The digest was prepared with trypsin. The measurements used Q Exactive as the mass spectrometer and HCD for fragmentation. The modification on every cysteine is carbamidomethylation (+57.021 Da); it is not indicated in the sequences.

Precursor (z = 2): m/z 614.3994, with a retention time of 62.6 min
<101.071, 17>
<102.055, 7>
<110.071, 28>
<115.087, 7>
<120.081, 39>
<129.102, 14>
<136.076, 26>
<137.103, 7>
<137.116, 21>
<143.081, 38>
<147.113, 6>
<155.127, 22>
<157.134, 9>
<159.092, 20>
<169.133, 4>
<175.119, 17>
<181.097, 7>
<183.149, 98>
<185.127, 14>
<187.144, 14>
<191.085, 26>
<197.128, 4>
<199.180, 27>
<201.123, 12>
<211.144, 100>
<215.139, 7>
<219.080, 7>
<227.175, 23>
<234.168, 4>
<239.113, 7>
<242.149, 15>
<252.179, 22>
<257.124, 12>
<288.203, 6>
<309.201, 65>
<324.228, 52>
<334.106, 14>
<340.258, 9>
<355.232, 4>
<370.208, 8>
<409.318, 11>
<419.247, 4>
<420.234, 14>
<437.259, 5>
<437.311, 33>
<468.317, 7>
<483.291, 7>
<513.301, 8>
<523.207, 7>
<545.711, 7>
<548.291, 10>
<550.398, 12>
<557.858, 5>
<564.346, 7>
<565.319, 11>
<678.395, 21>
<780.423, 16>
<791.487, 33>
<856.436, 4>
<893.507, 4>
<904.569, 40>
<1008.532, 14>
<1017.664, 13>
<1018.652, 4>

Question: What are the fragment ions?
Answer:
mz,ion
155.127,y1 +K(+8)
309.201,y3 +PG
437.259,y4 +Q
565.319,y5 +Q
678.395,y6 +I
791.487,y7 +L
904.569,y8 +L
1017.664,y9 +I
557.858,y10++ +P
211.144,b2 +IP
324.228,b3 +I
437.311,b4 +L
550.398,b5 +L
137.116,y1-H2O
419.247,y4-H2O
420.234,y4-NH3
548.291,y5-NH3
183.149,a2
409.318,a4
199.180,int IL-CO
227.175,int IL
242.149,int IQ
257.124,int QQ
340.258,int ILL
355.232,int LIQ
370.208,int IQQ
468.317,int LLIQ
483.291,int LIQQ
101.071,imm. Q

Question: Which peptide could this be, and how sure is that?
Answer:
  IPILLIQQPGK(+8) (0.98)

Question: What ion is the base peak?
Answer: That's b2 at m/z 211.144, in other words the first 2 residues (IP), charge 1+.

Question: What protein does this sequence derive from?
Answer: Ribonucleases P/MRP protein subunit POP1 (POP1, Q99575), residues 595 to 605.

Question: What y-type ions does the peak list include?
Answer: y1, y3, y4, y5, y6, y7, y8, y9 and y10.